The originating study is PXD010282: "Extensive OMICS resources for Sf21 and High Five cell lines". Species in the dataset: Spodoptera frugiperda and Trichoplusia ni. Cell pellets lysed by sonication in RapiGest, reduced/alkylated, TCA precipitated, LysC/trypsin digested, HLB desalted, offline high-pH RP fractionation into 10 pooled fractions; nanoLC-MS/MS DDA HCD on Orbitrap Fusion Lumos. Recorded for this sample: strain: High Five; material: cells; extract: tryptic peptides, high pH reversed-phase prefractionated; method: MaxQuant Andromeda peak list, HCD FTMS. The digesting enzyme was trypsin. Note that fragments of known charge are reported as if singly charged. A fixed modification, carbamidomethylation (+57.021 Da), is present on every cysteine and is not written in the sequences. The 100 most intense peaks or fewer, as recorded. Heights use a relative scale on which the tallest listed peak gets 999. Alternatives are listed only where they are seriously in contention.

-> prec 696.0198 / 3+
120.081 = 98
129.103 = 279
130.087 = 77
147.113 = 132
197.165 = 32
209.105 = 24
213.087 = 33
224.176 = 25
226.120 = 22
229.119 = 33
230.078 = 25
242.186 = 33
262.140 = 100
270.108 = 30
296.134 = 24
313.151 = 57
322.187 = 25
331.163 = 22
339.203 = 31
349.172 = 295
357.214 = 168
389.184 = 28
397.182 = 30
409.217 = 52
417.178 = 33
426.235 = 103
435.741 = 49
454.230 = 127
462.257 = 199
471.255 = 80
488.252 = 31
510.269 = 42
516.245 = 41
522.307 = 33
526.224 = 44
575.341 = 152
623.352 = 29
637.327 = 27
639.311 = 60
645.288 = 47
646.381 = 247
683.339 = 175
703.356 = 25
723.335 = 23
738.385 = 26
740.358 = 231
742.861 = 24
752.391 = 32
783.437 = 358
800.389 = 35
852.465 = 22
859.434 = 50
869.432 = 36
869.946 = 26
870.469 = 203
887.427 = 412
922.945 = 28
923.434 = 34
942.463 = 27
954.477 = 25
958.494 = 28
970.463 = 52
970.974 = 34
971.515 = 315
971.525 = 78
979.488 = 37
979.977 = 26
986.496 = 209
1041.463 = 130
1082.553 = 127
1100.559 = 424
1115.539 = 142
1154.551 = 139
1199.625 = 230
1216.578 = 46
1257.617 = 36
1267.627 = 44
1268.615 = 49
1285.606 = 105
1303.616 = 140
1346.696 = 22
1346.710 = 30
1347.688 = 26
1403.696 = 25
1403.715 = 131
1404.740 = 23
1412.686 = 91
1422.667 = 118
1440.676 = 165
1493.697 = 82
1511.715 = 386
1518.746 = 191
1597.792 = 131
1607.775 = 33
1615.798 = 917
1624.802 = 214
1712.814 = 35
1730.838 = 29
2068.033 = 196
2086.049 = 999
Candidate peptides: {"KLDNPN(deam)GFVETSHAIISDK": "98%"}
Modified residues: deamidation on N6; Chemical formula: C91H144N24O32; Calculated mass: 2085.0378 Da; Bonds covered: 18 of 18; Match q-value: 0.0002; Protein: Protein 4.1 homolog isoform X1 (LOC113494423, A0A7E5VJS5); Residues: 1011-1029; Measured neutral mass: 2085.038 Da; Residues the ladder does not order: none
Fragment annotation: y1+ at 147.113 | y2+ at 262.140 | y3+ at 349.172 | y4+ at 462.257 | y5+ at 575.341 | y6+ at 646.381 | y7+ at 783.437 | y8+ at 870.469 | y8++ at 435.741 | y9+ at 971.515 | y10+ at 1100.559 | y11+ at 1199.625 | y12+ at 1346.696 | y13+ at 1403.715 | y14+ at 1518.746 | y15+ at 1615.798 | y17++ at 922.945 | y18++ at 979.488 | b2+ at 242.186 | b3+ at 357.214 | b4+ at 471.255 | b6+ at 683.339 | b7+ at 740.358 | b8+ at 887.427 | b9+ at 986.496 | b10+ at 1115.539 | b11+ at 1216.578 | b12+ at 1303.616 | b13+ at 1440.676 | b14+ at 1511.715 | b15+ at 1624.802 | y1-H2O+ at 129.103 | y1-NH3+ at 130.087 | y3-H2O+ at 331.163 | y8-H2O+ at 852.465 | y10-H2O+ at 1082.553 | y15-H2O+ at 1597.792 | y16-NH3+ at 1712.814 | b2-H2O+ at 224.176 | b3-H2O+ at 339.203 | b4-NH3+ at 454.230 | b7-NH3+ at 723.335 | b12-H2O+ at 1285.606 | b13-H2O+ at 1422.667 | b14-H2O+ at 1493.697 | b15-NH3+ at 1607.775 | a8+ at 859.434 | a13+ at 1412.686 | parent+ at 2086.049 | internal-HA at 209.105 | internal-PN(deam) at 213.087 | internal-LD at 229.119 | internal-DN at 230.078 | internal-PN(deam)G at 270.108 | internal-SHA at 296.134 | internal-HAI at 322.187 | internal-TSHA at 397.182 | internal-SHAI at 409.217 | internal-PN(deam)GF at 417.178 | internal-PN(deam)GFV at 516.245 | internal-PN(deam)GFVE at 645.288 | imm(F) at 120.081 | y12+ isotope at 1347.688